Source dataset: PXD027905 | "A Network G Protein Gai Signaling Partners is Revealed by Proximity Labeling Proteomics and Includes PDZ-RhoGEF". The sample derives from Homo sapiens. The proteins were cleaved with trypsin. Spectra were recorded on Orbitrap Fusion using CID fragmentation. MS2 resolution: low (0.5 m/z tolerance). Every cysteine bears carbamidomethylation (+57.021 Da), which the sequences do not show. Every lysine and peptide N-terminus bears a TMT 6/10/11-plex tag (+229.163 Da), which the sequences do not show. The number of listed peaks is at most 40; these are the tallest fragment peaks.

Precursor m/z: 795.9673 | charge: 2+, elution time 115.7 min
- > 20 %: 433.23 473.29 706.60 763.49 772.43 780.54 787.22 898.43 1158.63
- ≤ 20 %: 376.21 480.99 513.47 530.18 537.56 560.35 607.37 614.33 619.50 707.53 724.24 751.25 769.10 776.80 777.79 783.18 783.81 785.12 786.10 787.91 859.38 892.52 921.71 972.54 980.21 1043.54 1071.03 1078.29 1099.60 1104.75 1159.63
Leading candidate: LVATNMIAN(+0.98)GK
Certainty: 0.99
PTMs: deamidation on N9 | Chemical formula: C64[13C]8H125N15[15N]2O20S | Matched intensity: 31% | Bonds covered: 6 of 10 | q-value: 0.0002 | From protein: WD repeat-containing protein 11 (WDR11, Q9BZH6) | Residues: 1052-1062 | Taxon: Homo sapiens
Marked peaks: 787.22 -> parent-H2O++ | 433.23 -> y2 | 1158.63 -> b9 | 376.21 -> y1 | 1159.63 -> b9 isotope | 972.54 -> b7 | 859.38 -> b6 | 1043.54 -> b8 | 614.33 -> b4 | 530.18 -> y3-H2O